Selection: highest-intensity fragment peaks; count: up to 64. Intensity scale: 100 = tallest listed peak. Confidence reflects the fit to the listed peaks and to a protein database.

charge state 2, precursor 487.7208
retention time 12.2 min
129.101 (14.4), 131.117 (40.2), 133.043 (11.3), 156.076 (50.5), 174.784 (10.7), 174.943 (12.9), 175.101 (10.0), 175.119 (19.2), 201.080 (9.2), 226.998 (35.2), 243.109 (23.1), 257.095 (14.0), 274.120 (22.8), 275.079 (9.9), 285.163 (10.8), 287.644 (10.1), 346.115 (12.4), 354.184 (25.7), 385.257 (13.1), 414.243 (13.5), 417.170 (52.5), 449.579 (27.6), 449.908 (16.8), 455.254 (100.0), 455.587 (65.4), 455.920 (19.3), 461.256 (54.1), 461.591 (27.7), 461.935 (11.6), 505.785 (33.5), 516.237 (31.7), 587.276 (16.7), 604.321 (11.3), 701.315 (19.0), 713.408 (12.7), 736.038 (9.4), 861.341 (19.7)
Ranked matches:
1. IC[+57.0215]NAVSSSH - 0.99
Error: -1.7 ppm
Taxon: Homo sapiens
Termini: one end was not made by the enzyme
Marked peaks:
129.101 (14.4) = none, 131.117 (40.2) = none, 133.043 (11.3) = immonium C(cam), 156.076 (50.5) = y1, 174.784 (10.7) = none, 174.943 (12.9) = none, 175.101 (10.0) = none, 175.119 (19.2) = none, 201.080 (9.2) = none, 226.998 (35.2) = none, 243.109 (23.1) = y2, 257.095 (14.0) = none, 274.120 (22.8) = b2, 275.079 (9.9) = none, 285.163 (10.8) = none, 287.644 (10.1) = none, 346.115 (12.4) = int(C[+57.0215]NA), 354.184 (25.7) = none, 385.257 (13.1) = none, 414.243 (13.5) = none, 417.170 (52.5) = y4, 449.579 (27.6) = none, 449.908 (16.8) = none, 455.254 (100.0) = none, 455.587 (65.4) = none, 455.920 (19.3) = none, 461.256 (54.1) = none, 461.591 (27.7) = none, 461.935 (11.6) = none, 505.785 (33.5) = none, 516.237 (31.7) = y5, 587.276 (16.7) = y6, 604.321 (11.3) = none, 701.315 (19.0) = y7, 713.408 (12.7) = none, 736.038 (9.4) = none, 861.341 (19.7) = y8

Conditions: Source species: Homo sapiens. Recorded for this sample: treatment: bait: KAT6A-TIF2 fusion. Proteins were proteolysed with trypsin. These are HCD spectra acquired on Orbitrap Exploris 480.